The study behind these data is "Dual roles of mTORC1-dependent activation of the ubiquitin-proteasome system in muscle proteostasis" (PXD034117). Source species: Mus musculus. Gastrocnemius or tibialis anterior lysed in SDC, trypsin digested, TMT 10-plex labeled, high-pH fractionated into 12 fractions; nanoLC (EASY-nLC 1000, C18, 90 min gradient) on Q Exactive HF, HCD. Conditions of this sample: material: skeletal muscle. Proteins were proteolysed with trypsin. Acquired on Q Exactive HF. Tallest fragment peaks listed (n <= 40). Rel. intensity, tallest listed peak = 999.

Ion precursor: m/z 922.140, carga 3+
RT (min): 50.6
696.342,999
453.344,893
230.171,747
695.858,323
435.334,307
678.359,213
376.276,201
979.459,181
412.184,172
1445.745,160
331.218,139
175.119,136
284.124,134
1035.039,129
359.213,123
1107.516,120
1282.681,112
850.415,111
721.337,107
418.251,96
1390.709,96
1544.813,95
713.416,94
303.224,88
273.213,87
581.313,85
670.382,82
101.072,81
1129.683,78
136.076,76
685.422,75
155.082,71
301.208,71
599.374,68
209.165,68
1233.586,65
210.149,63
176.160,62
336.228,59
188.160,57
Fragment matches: y1 (175.119); y6 (678.359); y9 (1282.681); y10 (1445.745); y11 (1544.813); y16²⁺ (1035.039); b1 (331.218); b2 (418.251); b3 (581.313); b4 (696.342); b6 (850.415); b7 (979.459); b8 (1107.516); a1 (303.224); int(PGE) (284.124); int(PGEQ) (412.184); Q immonium (101.072); Y immonium (136.076); intact tag (230.171)
Suggested sequence: [+229.1629]-TSYDPGEQIVYSC[+57.0215]K[+229.1629]PGYVSR (99%)
Chemical formula: C117[13C]8H192N28[15N]2O38S; Theoretical neutral mass: 2763.3944 Da; Explained intensity: 56%; Bond coverage: 12 of 19; Stretches of unproven order: P5-G6, S12-K14, P15-S19